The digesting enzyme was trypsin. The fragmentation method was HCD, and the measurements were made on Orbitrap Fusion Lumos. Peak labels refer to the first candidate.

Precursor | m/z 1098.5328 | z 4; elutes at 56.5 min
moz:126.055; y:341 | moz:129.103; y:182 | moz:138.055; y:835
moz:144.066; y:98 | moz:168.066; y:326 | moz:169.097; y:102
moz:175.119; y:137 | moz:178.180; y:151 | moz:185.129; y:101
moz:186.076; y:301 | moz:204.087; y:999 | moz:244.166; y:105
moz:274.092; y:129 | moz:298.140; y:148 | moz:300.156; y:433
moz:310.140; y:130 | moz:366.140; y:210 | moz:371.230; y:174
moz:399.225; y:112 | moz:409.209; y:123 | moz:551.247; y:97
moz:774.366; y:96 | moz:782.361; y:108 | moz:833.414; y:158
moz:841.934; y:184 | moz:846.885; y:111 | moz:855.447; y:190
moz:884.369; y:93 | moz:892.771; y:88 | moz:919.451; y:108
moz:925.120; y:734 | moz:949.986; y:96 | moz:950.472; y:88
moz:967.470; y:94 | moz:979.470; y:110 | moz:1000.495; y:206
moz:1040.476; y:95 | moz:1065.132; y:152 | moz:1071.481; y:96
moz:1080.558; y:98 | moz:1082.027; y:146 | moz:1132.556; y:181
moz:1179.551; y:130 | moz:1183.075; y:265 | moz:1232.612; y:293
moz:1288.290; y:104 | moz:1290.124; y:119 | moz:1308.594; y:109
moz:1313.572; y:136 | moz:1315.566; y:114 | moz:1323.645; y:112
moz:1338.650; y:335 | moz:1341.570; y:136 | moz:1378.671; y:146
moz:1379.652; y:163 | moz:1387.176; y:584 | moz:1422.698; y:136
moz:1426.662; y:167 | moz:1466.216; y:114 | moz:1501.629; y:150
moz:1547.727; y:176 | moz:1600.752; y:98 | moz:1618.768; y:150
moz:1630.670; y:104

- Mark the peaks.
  {"internal AP": 169.097, "y1": 175.119, "b2": 185.129, "b3": 300.156, "internal PPD": 310.140, "a4": 371.230, "b4": 399.225, "internal PPDV": 409.209, "b14 2+": 774.366, "y8": 833.414, "y15 2+": 841.934, "y24 3+": 892.771, "y25 3+": 925.120, "b9": 967.470, "y18 2+": 1000.495, "b10": 1080.558, "y19 2+": 1082.027, "y20 2+": 1132.556, "y21 2+": 1183.075, "y22 2+": 1232.612, "y23 2+": 1290.124, "b12": 1323.645, "y24 2+": 1338.650, "y25-NH3 2+": 1378.671, "y25 2+": 1387.176, "y26 2+": 1422.698, "y27 2+": 1466.216, "b14": 1547.727, "b15-H2O": 1600.752, "b15": 1618.768}

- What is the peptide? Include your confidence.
  LADVMAQTHIENHSAPPDVTTYTSEHSIQVERPQGSTTSR - 0.99

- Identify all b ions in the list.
  b2, b3, b4, b9, b10, b12, b14 and b15.